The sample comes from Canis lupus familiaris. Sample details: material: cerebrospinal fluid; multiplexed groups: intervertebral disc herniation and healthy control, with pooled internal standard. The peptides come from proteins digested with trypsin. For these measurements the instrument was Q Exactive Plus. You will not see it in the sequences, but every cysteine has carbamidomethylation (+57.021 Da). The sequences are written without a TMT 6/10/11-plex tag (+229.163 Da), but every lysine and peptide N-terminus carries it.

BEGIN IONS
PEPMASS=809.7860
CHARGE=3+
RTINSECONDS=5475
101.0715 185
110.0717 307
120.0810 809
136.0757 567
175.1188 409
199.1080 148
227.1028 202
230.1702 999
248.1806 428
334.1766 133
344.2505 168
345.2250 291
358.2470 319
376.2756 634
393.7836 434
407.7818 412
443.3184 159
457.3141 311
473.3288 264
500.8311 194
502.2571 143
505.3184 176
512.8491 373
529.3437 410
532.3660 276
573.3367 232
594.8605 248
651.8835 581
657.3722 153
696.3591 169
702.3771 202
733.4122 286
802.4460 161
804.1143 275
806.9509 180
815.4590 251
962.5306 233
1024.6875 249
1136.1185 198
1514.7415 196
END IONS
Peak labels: 101.0715 (imm(Q)), 120.0810 (imm(F)), 136.0757 (imm(Y)), 175.1188 (y1), 230.1702 (whole tag), 345.2250 (y3), 358.2470 (b2^2), 407.7818 (b3^2), 457.3141 (b4^2), 500.8311 (b5^2), 529.3437 (b6^2), 573.3367 (y5), 594.8605 (b7^2), 651.8835 (b8^2), 702.3771 (y6), 733.4122 (b9^2), 804.1143 (p-NH3^3), 806.9509 (b10^2), 815.4590 (y7), 962.5306 (y8), 1514.7415 (y13)
Putative IDs:
1) KQVVSGMNYFLEVEIGR [99%]
Modifications: only the fixed ones; Molecular formula: C104[13C]8H181N25[15N]2O30S; Calculated monoisotopic mass: 2426.3397 Da; Intensity explained: 61%; Bonds covered: 13 of 16; Observed mass: 2426.336 Da